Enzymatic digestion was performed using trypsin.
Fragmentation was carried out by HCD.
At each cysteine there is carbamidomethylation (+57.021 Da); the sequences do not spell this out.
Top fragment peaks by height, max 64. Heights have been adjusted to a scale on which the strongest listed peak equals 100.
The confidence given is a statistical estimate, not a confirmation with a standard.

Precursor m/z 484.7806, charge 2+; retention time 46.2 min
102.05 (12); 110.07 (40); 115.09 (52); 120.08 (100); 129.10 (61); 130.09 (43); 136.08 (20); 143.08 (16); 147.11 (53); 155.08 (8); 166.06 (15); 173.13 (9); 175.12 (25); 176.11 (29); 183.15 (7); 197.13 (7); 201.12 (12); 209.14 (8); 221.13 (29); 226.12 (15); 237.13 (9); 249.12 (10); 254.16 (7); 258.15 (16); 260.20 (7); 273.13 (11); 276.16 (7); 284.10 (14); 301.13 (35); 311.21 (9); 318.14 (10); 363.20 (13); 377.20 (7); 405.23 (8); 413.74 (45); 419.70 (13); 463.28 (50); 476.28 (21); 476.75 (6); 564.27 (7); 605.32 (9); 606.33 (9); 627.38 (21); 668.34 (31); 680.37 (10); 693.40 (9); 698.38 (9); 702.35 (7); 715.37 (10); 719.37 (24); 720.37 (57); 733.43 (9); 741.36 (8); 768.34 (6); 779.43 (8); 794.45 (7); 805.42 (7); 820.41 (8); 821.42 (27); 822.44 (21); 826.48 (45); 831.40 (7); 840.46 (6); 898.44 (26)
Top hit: [Carbamyl]-VPRPVTEK
Conf.: very likely, 90%
Other candidates: none
Modifications: carbamylation on the N-terminus
Elemental formula: C42H73N13O13
Calculated mass: 967.5451 Da
Cleavages seen: 5 of 7
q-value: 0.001
Fragment ions:
147.11  y1
276.16  y2
377.20  y3
476.28  y4
826.48  y7
413.74  y7++
143.08  b1
693.40  b6
822.44  b7
129.10  y1-H2O
130.09  y1-NH3
258.15  y2-H2O
405.23  y7-NH3++
805.42  b7-NH3
115.09  a1
794.45  a7
680.37  internal PRPVTE
102.05  immonium E